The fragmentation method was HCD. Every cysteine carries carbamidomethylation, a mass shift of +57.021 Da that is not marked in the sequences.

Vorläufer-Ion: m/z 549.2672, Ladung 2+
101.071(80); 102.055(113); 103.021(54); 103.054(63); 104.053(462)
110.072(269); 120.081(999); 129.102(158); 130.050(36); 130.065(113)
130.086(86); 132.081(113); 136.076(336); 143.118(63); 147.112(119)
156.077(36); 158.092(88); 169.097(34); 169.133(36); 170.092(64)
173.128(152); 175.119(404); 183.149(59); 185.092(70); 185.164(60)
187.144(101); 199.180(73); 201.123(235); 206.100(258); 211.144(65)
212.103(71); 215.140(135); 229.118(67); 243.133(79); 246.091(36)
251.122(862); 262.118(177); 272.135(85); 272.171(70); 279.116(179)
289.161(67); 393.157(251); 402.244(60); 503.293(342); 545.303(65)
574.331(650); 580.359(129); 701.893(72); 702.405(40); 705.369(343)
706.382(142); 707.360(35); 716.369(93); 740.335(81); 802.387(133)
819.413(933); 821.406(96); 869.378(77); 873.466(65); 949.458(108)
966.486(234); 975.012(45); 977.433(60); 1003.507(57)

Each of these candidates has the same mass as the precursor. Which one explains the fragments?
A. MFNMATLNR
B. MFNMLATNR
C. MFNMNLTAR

The peptide is MFNMATLNR (A).

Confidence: 99%
Peak annotations: 120.081 imm F; 819.413 y7; 251.122 a2; 574.331 y5; 104.053 imm M; 175.119 y1; 705.369 y6; 503.293 y4; 393.157 b3; 966.486 y8; 279.116 b2; 262.118 int(FN); 215.140 int(TL); 802.387 y7-NH3; 949.458 y8-NH3; 187.144 int(TL-CO); 158.092 y1-NH3; 272.135 y2-NH3; 289.161 y2; 402.244 y3; 246.091 int(NM)